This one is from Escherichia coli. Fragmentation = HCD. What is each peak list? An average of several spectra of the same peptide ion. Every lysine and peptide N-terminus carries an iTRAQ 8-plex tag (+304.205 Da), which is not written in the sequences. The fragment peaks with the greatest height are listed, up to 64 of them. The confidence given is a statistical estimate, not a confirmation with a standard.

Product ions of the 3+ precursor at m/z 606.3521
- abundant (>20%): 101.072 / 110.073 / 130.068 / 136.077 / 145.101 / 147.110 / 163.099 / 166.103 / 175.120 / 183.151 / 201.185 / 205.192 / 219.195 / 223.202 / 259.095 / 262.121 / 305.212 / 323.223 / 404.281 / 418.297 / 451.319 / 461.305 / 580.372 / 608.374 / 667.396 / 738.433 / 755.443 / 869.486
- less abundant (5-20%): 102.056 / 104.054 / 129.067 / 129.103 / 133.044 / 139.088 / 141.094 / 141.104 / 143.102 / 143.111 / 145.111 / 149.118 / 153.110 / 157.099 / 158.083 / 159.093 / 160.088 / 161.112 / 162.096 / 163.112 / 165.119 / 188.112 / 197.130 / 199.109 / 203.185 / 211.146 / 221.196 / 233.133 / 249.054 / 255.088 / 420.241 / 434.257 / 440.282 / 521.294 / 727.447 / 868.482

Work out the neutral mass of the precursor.
Neutral mass = 3 × (m/z − 1.00728) = 1816.034 Da.

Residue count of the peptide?
11 residues in total.

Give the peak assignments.
102.056	immonium E
305.212	whole tag
404.281	b1
451.319	y1
461.305	b2
608.374	b3
667.396	y3
727.447	a4
738.433	y4
755.443	b4
869.486	b5

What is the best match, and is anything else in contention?
VGFFNPIASEK
How sure: 99%

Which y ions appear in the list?
y1, y3 and y4.

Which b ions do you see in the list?
b1, b2, b3, b4 and b5.

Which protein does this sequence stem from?
Small ribosomal subunit protein bS16 (rpsP, P0A7T3), residues 36 to 46.

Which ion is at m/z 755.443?
Ion b4 is the peak at m/z 755.443: the first 4 residues (VGFF), charge 1+.